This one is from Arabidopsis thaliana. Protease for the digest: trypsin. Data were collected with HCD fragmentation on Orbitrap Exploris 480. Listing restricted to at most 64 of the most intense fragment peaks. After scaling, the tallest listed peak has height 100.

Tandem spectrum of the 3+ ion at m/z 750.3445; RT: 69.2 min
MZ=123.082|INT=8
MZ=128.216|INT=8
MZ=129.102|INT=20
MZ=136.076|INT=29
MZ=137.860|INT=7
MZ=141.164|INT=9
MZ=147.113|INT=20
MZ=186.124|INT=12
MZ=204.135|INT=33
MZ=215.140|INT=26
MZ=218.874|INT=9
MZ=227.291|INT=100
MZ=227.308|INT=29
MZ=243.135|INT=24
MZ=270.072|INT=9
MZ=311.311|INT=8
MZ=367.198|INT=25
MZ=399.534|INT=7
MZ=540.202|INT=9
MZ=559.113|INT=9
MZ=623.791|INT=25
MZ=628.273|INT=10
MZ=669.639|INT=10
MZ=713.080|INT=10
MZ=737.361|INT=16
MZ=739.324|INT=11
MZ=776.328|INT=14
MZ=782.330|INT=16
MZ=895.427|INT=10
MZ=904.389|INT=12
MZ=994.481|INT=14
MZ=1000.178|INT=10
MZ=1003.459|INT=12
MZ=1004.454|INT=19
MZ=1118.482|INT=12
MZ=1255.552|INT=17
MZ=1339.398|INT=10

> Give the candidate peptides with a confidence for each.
{"IETGHEDIVHDVQMDYYGK": "99%"}

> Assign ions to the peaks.
147.113,y1 +K
204.135,y2 +G
367.198,y3 +Y
776.328,y6 +MDY
904.389,y7 +Q
1003.459,y8 +V
1118.482,y9 +D
1255.552,y10 +H
628.273,y10^2
669.639,y17^3
243.135,b2 +IE
782.330,b7
895.427,b8 +I
994.481,b9 +V
623.791,b11^2 +HD
737.361,b13^2 +VQ
129.102,y1-18
186.124,y2-18
215.140,a2
136.076,Imm-Y